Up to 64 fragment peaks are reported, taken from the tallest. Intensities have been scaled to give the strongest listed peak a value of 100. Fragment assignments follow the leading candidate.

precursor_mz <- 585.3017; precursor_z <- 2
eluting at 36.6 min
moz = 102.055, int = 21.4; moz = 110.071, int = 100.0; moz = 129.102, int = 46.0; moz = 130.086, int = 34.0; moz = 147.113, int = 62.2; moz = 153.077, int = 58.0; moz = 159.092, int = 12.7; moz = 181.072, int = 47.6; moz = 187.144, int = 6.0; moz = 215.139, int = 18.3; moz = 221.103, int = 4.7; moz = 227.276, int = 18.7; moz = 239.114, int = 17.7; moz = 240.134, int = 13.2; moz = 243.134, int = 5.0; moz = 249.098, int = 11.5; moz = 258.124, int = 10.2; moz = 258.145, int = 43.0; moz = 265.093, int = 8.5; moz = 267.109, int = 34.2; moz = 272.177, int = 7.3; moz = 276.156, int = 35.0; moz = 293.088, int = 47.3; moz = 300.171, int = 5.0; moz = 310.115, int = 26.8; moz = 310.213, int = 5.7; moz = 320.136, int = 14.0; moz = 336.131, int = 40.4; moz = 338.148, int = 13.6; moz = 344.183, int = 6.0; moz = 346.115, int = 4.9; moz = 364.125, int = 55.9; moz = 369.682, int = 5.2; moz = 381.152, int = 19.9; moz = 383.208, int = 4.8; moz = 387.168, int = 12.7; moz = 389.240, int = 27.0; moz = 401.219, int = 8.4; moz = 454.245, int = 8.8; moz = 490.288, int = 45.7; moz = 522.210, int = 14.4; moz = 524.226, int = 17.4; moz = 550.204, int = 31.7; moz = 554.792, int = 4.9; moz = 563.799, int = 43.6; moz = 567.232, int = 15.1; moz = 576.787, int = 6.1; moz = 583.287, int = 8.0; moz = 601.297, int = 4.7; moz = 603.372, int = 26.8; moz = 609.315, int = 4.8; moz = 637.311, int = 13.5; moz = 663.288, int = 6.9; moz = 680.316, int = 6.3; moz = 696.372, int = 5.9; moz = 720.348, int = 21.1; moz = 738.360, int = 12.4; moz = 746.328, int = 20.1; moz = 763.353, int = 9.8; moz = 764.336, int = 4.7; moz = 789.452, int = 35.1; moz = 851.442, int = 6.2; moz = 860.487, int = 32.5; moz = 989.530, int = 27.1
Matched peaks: 147.113 y1; 276.156 y2; 389.240 y3; 490.288 y4; 603.372 y5; 789.452 y6; 860.487 y7; 989.530 y8; 181.072 b1; 310.115 b2; 381.152 b3; 567.232 b4; 680.316 b5; 129.102 y1-H2O; 130.086 y1-NH3; 258.145 y2-H2O; 763.353 b6-H2O; 153.077 a1; 576.787 p-NH3²⁺; 187.144 internal IT-CO; 215.139 internal IT; 243.134 internal LE; 258.124 internal AW; 272.177 internal WI-CO; 300.171 internal WI; 344.183 internal TLE; 383.208 internal WIT-H2O; 387.168 internal EAW; 401.219 internal WIT; 102.055 immonium E; 110.071 immonium H; 159.092 immonium W
Rank 1: [+43.0058]-HEAWITLEK
Confidence: 90%
Formula: C53H80N14O16
Explained intensity: 61%
Cleavages seen: 8 of 8

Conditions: The sample was digested using trypsin. Note that fragmentation was by HCD.